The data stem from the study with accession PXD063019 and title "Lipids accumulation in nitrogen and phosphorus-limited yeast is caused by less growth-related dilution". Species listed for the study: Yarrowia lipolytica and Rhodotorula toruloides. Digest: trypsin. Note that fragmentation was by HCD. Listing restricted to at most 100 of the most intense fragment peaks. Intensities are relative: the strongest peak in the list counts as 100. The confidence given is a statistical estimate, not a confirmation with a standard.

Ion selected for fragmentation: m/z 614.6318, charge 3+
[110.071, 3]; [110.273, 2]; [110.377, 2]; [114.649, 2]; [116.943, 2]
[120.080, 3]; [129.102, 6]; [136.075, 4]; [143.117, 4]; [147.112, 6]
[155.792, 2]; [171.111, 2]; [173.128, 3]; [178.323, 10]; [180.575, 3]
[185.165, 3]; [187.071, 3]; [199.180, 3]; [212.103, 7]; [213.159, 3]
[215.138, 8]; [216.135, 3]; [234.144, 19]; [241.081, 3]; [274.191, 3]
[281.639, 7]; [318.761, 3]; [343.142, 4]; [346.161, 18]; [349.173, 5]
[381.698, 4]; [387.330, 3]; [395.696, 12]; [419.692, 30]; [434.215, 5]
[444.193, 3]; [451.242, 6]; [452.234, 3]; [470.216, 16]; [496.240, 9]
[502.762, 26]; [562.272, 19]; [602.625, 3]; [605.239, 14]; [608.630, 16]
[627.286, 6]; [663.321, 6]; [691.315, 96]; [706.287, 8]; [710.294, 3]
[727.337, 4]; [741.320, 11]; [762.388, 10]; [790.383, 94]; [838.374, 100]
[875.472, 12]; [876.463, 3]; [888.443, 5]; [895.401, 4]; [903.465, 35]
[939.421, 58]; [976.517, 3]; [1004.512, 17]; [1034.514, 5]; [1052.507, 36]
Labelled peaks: 147.112 is y1 +K | 234.144 is y2 +S | 349.173 is y3 +N[+0.9840] | 496.240 is y4 +F | 627.286 is y5 +M | 741.320 is y6 +N | 838.374 is y7 +P | 419.692 is y7^2 | 939.421 is y8 +T | 470.216 is y8^2 | 1052.507 is y9 +I | 434.215 is b3 +RNY | 562.272 is b4 +Q | 281.639 is b4^2 | 691.315 is b5 +E | 346.161 is b5^2 | 790.383 is b6 +V | 395.696 is b6^2 | 903.465 is b7 +I | 452.234 is b7^2 | 1004.512 is b8 +T | 502.762 is b8^2 | 129.102 is y1-H2O | 216.135 is y2-H2O | 663.321 is a5 | 762.388 is a6 | 875.472 is a7 | 976.517 is a8 | 608.630 is prec-H2O^3 | 185.165 is int. VI-CO | 212.103 is int. PN | 213.159 is int. VI | 215.138 is int. IT | 343.142 is int. PNM | 444.193 is int. TPNM | 605.239 is int. PNMFN[+0.9840] | 120.080 is immonium F | 136.075 is immonium Y
Candidates:
#1 RNYQEVITPNMFN[+0.9840]SK (high, 99%)
Modifications: deamidation on N13
Elemental formula: C80H124N22O26S
Calculated mass: 1840.8778 Da
Mass error: -2.3 ppm
Bonds covered: 12 of 14
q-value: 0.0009
Residues the ladder does not order: R1-Y3